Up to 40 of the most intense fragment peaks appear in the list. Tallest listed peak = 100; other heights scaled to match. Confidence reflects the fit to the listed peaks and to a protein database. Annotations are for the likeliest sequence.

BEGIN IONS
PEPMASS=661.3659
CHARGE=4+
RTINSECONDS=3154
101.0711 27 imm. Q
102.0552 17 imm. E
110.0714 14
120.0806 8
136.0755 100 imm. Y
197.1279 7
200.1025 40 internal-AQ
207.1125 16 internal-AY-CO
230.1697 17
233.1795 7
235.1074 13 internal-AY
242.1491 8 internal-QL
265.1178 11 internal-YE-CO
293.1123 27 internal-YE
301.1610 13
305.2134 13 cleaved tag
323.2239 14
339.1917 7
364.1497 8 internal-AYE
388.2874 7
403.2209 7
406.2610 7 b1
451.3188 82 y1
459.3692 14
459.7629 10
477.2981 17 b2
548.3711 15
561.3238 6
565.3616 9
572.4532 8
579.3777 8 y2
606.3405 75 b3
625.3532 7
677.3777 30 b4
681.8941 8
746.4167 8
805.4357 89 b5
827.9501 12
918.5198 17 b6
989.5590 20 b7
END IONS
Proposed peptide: (+304.21)-TAEAQLAYELQGAREQQK(+304.21)
P(correct): 0.99
Mods: a TMTpro tag on the N-terminus and a TMTpro tag on K18; Error: +0.9 ppm; Order not fixed by the main ion series: Y8-Q16

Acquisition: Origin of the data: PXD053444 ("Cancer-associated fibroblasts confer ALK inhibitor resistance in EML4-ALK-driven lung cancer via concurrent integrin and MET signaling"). The analysed material came from Homo sapiens. Protease used: trypsin. The instrument in this experiment was Q Exactive; ions were fragmented by HCD.